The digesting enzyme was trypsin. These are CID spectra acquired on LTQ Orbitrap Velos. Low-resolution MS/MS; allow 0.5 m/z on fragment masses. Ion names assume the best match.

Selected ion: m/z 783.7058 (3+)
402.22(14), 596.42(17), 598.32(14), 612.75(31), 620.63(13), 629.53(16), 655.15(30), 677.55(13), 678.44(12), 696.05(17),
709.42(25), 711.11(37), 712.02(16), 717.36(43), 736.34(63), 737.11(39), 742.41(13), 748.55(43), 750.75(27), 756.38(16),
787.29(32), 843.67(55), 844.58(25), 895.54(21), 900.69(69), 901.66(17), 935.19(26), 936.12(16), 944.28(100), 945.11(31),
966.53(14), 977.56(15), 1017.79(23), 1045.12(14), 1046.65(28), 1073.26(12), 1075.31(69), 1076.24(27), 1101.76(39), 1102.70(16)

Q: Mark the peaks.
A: 402.22 [y3 +NLR] | 596.42 [y4 +H(cam)] | 709.42 [y5 +L] | 895.54 [y7 +SV] | 966.53 [y8 +A] | 598.32 [y10(2+) +ND] | 655.15 [y11(2+) +L] | 736.34 [y12(2+) +Y] | 787.29 [y13(2+) +T] | 843.67 [y14(2+) +L] | 900.69 [y15(2+) +N] | 944.28 [y16(2+) +S] | 1017.79 [y17(2+) +M(ox)] | 1075.31 [y18(2+) +D] | 717.36 [y18(3+)] | 935.19 [y16-H2O(2+)]

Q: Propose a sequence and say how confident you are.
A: AEDM(ox)SNLTYLNDASVLH(cam)NLR, probability 85%